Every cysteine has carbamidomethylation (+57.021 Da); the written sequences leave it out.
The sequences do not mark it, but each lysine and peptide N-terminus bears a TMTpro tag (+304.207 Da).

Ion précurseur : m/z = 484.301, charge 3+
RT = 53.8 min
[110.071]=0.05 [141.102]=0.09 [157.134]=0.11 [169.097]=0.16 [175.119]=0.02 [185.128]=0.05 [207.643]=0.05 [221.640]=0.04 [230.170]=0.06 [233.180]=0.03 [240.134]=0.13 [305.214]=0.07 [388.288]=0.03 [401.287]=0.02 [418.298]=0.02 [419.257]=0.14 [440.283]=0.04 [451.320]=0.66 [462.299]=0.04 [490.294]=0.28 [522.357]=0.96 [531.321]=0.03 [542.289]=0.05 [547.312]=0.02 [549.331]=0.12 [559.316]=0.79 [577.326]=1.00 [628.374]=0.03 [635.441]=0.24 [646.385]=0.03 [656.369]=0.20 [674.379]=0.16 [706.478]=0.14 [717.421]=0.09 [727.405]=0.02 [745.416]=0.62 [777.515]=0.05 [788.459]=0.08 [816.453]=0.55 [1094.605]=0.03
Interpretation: NASPAALAK
Estimated confidence: firm, 99%
PTMs: only the fixed ones
Bonds covered: 8 of 8
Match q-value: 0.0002
Protein: Copine-7 (Cpne7, H1UBN0)
Neutral mass: 1449.881 Da
Annotated peaks:
* 141.102 = int(PA-CO)
* 157.134 = int(AL-CO)
* 169.097 = int(PA)
* 185.128 = int(AL)
* 240.134 = int(PAA)
* 305.214 = tag ion
* 419.257 = b1
* 451.320 = y1
* 462.299 = a2
* 490.294 = b2
* 522.357 = y2
* 549.331 = a3
* 559.316 = b3-H2O
* 577.326 = b3
* 635.441 = y3
* 646.385 = a4
* 656.369 = b4-H2O
* 674.379 = b4
* 706.478 = y4
* 717.421 = a5
* 727.405 = b5-H2O
* 745.416 = b5
* 777.515 = y5
* 788.459 = a6
* 816.453 = b6

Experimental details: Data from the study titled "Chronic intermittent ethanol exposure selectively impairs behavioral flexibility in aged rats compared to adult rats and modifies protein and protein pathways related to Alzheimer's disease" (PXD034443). The sample was sourced from Rattus norvegicus. The protease here was trypsin. For these measurements the instrument was Q Exactive HF.